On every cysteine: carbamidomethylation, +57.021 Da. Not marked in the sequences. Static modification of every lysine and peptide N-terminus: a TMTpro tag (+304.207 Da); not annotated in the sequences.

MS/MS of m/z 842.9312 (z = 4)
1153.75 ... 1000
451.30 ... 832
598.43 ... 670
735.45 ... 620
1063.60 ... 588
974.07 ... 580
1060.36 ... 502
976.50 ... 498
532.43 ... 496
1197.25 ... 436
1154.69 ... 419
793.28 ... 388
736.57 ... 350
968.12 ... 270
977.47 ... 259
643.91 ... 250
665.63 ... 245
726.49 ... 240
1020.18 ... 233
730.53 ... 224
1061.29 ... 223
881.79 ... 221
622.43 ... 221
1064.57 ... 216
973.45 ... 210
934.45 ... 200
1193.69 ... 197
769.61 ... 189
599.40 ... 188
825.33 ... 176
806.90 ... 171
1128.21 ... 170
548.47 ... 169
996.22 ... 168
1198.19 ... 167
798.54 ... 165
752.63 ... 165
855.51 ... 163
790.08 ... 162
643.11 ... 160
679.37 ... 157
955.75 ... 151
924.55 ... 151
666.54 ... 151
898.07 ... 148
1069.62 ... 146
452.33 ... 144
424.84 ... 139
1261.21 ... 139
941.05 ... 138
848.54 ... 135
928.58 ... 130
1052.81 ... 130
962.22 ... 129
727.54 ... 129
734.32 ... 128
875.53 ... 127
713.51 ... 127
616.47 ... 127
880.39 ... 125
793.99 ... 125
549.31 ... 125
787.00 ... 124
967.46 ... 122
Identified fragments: y1+ at 451.30; y1+ 13C at 452.33; b7++ at 532.43; y2+ at 598.43; y2+ 13C at 599.40; b3+ or y7++ at 622.43; y3+ at 726.49; y3+ 13C at 727.54; y9++ at 730.53; b4+ at 735.45; b4+ 13C at 736.57; y10++ at 787.00; b5+ at 848.54; y4+ at 855.51; b14++ at 955.75; b6+ at 976.50; b6+ 13C at 977.47; y13++ at 996.22; b15++ at 1020.18; b7+ or b16++ at 1063.60; y14++ at 1069.62; b17-H2O++ at 1128.21; y16++ at 1153.75; b18++ at 1193.69; y17++ at 1197.25; y18++ at 1261.21
Peptide call: VSMILQSPAFCEELESM(+15.99)IQEQFK
Confidence: 99%
Other possibilities: n/a
Formula: C136[13C]14H240N30[15N]4O46S3
Cleavages seen: 14 of 22
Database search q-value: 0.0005
Species: Homo sapiens
Observed mass: 3367.696 Da

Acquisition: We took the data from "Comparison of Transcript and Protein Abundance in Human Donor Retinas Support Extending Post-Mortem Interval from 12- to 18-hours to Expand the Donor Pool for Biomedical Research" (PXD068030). The sample originates from Homo sapiens. Sample details: material: retina (macular punch inferior to fovea); mixed in multiplex: post-mortem interval 12 h and 18 h, 7 donors; fraction: high pH fraction 30% acetonitrile. Peptides were generated by digestion with trypsin. The mass spectrometer used was Orbitrap Eclipse, with CID as the fragmentation method. Expect fragment mass errors of up to 0.5 m/z.